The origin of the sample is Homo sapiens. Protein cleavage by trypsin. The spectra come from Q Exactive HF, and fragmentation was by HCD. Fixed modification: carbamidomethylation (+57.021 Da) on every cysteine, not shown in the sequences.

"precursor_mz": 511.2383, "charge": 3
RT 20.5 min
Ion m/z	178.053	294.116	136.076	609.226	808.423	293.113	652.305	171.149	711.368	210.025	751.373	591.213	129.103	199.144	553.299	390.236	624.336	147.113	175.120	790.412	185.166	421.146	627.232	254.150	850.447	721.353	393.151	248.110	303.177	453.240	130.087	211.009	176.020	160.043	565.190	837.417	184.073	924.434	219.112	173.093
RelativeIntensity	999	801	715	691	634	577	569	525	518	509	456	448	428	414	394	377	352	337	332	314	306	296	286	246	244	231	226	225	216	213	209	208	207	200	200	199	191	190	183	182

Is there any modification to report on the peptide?
No modification to report.

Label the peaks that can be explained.
147.113 (y1 +K), 390.236 (y4 +GSV), 553.299 (y5 +Y), 624.336 (y6 +A), 711.368 (y7 +S), 808.423 (y8 +P), 453.240 (y9++ +P), 627.232 (b6), 129.103 (y1-H2O), 130.087 (y1-NH3), 790.412 (y8-H2O), 421.146 (b4-H2O), 609.226 (b6-H2O), 136.076 (Y immonium)

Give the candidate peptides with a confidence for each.
EGDHSTPPSAYGSVK
ID confidence: 99%
Alternatives: none

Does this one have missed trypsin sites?
Missed sites: 0.

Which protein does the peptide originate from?
Annexin A2 (ANXA2, P07355), residues 14 to 28 (not unique: other genes encoding it, 1).

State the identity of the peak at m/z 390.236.
Peak m/z 390.236 -> y4: the last 4 residues (GSVK), charge 1+.

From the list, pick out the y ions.
y1, y4, y5, y6, y7, y8 and y9.